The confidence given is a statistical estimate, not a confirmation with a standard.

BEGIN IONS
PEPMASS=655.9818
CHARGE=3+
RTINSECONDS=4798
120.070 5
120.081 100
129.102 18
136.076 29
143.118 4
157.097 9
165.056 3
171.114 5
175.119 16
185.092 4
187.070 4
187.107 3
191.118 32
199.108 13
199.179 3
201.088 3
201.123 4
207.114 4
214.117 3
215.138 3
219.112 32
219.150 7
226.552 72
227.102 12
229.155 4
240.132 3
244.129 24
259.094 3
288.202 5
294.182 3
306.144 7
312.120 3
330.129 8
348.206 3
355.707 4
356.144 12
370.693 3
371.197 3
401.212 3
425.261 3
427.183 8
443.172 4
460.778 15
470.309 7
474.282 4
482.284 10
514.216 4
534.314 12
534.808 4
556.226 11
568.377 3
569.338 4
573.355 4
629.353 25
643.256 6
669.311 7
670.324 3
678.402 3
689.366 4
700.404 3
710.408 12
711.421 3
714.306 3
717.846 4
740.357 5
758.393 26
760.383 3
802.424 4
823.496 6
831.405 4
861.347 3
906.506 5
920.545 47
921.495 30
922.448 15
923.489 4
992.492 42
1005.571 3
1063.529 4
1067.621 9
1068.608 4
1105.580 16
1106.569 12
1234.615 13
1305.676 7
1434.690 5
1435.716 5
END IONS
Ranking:
* FASPEEAEIAYEFGHIR (prob. 0.99)
Modifications: none; Chemical formula: C90H128N22O28; Calculated mass: 1964.9268 Da; Bond coverage: 13 of 16; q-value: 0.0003; Protein: DNA-directed RNA polymerase subunit beta' (rpoC, A0ABX5QT54); Taxon: Fervidobacterium changbaicum; Residues the ladder does not order: F1-A2, P4-E5, A10-Y11
Fragment matches: immonium F 120.081, y8 992.492, a2 191.118, b2 219.112, immonium Y 136.076, y6 758.393, y5 629.353, y1 175.119, y9 1105.580, y10 1234.615, int PE-CO 199.108, int PE 227.102, int PEE 356.144, int PEEAE 556.226, y4 482.284, int SP-CO 157.097, int PEEA 427.183, int EEA 330.129, y11 1305.676, int PEEAEI 669.311, b3 306.144, y12 1434.690, y2 288.202, int SP 185.092, y12²⁺ 717.846, b8 861.347, int EEA-H2O 312.120, y3 425.261, int EA 201.088, int EE 259.094, y6-H2O²⁺ 370.693, b7-H2O 714.306

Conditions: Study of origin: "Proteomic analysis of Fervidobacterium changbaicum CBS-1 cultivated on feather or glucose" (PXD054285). organism=Fervidobacterium changbaicum. Conditions of this sample: strain: CBS-1; genome: CP026721. The proteins underwent trypsin digestion. The instrument was Orbitrap Exploris 480.